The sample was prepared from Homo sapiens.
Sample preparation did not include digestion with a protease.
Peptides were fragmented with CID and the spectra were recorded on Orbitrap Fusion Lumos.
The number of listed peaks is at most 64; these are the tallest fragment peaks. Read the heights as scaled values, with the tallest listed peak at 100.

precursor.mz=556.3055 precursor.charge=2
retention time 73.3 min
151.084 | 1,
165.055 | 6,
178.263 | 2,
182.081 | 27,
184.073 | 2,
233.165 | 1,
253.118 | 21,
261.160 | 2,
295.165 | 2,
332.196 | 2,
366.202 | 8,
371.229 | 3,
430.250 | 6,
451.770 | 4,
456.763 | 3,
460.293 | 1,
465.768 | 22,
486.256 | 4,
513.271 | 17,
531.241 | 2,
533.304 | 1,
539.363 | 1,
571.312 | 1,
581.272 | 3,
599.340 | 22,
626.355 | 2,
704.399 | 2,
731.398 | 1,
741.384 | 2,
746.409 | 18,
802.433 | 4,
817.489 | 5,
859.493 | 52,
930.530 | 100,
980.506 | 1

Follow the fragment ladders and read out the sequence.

For precursor m/z 556.3055 and charge 2+: neutral mass 1110.596 Da.

The y-ion series, read from the C-terminus, with a start of 19.018 (water plus a proton):
y1 182.081: +163.063 = Y
y2 253.118: +71.037 = A
y3 366.202: +113.084 = L/I
y4 513.271: +147.069 = F
y5 626.355: +113.084 = L/I
y6 741.384: +115.029 = D
How far from the last y ion to MH+? 370.22 = residues not identified by this step

b series, N-terminal residue first, counted from a proton (1.007):
b 371.229: +370.222 = residues not identified by this step
b 486.256: +115.027 = D
b 599.340: +113.084 = L/I
b 746.409: +147.069 = F
b 859.493: +113.084 = L/I
b 930.530: +71.037 = A
The last b ion falls 163.06 short of MH+ minus water, which corresponds to Y

Combined: [gap 370.222]DLFLAY. These steps give only the mass of each gap. Leu and Ile weigh the same, so both are written L.

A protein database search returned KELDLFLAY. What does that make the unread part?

The gap of 370.222 is KEL, calculated 370.222.
The whole peptide comes to 1110.596 Da, against 1110.596 measured.

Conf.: confident, 99%
Assigned peaks: b8 930.530; b7 859.493; y1 182.081; b8^2 465.768; b5 599.340; y2 253.118; b6 746.409; y4 513.271; y3 366.202; b7^2 430.250; b4 486.256; b3 371.229; b8-H2O^2 456.763; y5 626.355; y6 741.384; int. FLA 332.196; int. LF 261.160; int. LF-CO 233.165